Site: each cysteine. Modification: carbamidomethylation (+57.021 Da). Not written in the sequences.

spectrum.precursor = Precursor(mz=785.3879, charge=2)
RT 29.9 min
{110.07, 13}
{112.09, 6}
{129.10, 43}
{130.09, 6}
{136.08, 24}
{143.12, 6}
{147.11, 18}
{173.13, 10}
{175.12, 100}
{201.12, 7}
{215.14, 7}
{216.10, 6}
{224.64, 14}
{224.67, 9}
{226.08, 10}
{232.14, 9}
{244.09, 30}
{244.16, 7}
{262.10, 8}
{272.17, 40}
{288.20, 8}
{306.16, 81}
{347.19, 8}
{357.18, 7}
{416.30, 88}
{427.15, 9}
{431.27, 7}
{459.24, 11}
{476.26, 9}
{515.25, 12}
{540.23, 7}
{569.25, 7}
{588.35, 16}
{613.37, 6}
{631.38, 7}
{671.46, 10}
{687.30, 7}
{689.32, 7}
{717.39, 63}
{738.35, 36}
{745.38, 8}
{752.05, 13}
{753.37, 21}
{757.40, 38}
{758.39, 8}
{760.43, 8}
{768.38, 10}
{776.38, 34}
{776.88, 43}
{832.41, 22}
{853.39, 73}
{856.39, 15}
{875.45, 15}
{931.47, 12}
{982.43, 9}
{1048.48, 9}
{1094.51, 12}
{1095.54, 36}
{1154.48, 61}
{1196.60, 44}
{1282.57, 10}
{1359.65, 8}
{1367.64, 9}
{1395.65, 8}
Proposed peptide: VGYRFDDEGN(+0.98)KIR, 99%
Elemental formula: C68H104N20O23
Calculated mass: 1568.7583 Da
Matched intensity: 52%
Bonds covered: 7 of 12
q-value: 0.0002
Neutral mass: 1568.761 Da
Assignments: 112.09 immonium R-NH3 | 129.10 a2 | 136.08 immonium Y | 175.12 y1 | 288.20 y2 | 416.30 y3 | 459.24 b4-NH3 | 476.26 b4 | 588.35 y5 | 689.32 b12-H2O²⁺ | 717.39 y6 | 738.35 b6 | 776.38 precursor-H2O²⁺ | 776.88 precursor-NH3²⁺ | 832.41 y7 | 853.39 b7 | 982.43 b8 | 1094.51 y9 | 1154.48 b10 | 1282.57 b11 | 1395.65 b12

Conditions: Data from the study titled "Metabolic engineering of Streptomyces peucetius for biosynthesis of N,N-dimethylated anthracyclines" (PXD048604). The sample was obtained from Streptomyces peucetius subsp. caesius. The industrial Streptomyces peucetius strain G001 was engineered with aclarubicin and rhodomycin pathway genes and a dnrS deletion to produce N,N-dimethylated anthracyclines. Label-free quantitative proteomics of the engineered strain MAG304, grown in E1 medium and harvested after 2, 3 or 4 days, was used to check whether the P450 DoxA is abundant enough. Digestion: trypsin. MS instrument: Q Exactive HF | fragmentation: HCD.